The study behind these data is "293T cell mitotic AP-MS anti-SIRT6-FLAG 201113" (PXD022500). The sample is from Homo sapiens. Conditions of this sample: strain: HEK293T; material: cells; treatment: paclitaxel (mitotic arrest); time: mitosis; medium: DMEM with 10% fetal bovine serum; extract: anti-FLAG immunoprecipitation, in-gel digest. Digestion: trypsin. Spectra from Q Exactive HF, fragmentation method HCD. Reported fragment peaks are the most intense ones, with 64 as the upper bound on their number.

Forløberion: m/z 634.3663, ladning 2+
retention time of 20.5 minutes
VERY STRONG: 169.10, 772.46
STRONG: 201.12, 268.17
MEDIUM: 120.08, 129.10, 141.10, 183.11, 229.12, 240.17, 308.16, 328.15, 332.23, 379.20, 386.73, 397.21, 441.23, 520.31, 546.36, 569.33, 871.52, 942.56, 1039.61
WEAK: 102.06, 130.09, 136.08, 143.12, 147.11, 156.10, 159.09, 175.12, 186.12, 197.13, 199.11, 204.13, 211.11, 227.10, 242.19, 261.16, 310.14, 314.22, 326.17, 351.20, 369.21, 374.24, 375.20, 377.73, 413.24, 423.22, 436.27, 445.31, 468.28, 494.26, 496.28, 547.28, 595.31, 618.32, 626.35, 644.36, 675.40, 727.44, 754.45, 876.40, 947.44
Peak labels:
| m/z | ion |
|---|---|
| 147.11 | y1 |
| 332.23 | y2 |
| 445.31 | y3 |
| 546.36 | y4 |
| 675.40 | y5 |
| 772.46 | y6 |
| 386.73 | y6^2 |
| 871.52 | y7 |
| 436.27 | y7^2 |
| 942.56 | y8 |
| 1039.61 | y9 |
| 520.31 | y9^2 |
| 229.12 | b2 |
| 326.17 | b3 |
| 397.21 | b4 |
| 496.28 | b5 |
| 129.10 | y1-18 |
| 130.09 | y1-17 |
| 314.22 | y2-18 |
| 754.45 | y6-18 |
| 377.73 | y6-18^2 |
| 211.11 | b2-18 |
| 308.16 | b3-18 |
| 379.20 | b4-18 |
| 102.06 | a1 |
| 201.12 | a2 |
| 369.21 | a4 |
| 468.28 | a5 |
| 141.10 | internal PA-28 |
| 169.10 | internal PA |
| 197.13 | internal VP |
| 199.11 | internal PE-28 |
| 227.10 | internal PE |
| 268.17 | internal VPA |
| 310.14 | internal PET-18 |
| 328.15 | internal PET |
| 441.23 | internal PETL |
| 494.26 | internal PAVPE |
| 595.31 | internal PAVPET |
| 626.35 | internal PETLK(+57.02) |
Candidate: EVPAVPETLK(+57.02)K (moderate, 75%); else anything else (very weak, 25%)
Measured neutral mass: 1266.718 Da